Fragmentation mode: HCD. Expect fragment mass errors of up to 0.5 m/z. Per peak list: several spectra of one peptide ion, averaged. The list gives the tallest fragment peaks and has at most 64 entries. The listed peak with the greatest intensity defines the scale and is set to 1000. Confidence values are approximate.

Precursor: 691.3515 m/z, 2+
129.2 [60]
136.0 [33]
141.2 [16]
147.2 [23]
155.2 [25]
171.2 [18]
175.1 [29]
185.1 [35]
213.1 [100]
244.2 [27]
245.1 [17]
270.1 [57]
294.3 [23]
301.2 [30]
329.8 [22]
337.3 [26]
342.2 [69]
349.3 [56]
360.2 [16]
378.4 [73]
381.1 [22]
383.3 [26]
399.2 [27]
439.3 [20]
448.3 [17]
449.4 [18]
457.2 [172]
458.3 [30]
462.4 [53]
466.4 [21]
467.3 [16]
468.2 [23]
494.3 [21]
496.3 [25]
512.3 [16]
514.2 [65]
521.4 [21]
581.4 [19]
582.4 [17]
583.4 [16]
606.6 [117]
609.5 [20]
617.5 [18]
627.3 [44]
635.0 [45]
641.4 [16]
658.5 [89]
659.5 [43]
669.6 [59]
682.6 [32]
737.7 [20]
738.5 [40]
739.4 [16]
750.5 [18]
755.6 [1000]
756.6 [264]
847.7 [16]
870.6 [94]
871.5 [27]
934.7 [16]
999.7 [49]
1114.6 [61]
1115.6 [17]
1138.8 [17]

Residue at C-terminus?
Arginine, symbol R.

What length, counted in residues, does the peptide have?
The peptide has 13 residues.

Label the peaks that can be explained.
y1+ (175.1), y2-H2O+ (244.2), y6++ (329.8), y3+ (349.3), y7++ (378.4), b4+ (383.3), y4+ (462.4), b5-H2O+ (494.3), y11++ (606.6), b6+ (627.3), y12++ (635.0), y6+ (658.5), y6+ iso1 (659.5), p-H2O++ (682.6), y7-NH3+ (738.5), y7-NH3+ iso1 (739.4), y7+ (755.6), y7+ iso1 (756.6), y8+ (870.6), y8+ iso1 (871.5), y9+ (999.7), y10+ (1114.6), y10+ iso1 (1115.6)

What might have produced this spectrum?
LGPDEDPPVISSR
Conf.: 0.99

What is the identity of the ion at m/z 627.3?
At m/z 627.3 the ion is b6+, which denotes the first 6 residues (LGPDED), charge 1+.

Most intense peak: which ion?
You are looking at y7+ at m/z 755.6, which corresponds to the last 7 residues (PPVISSR), charge 1+.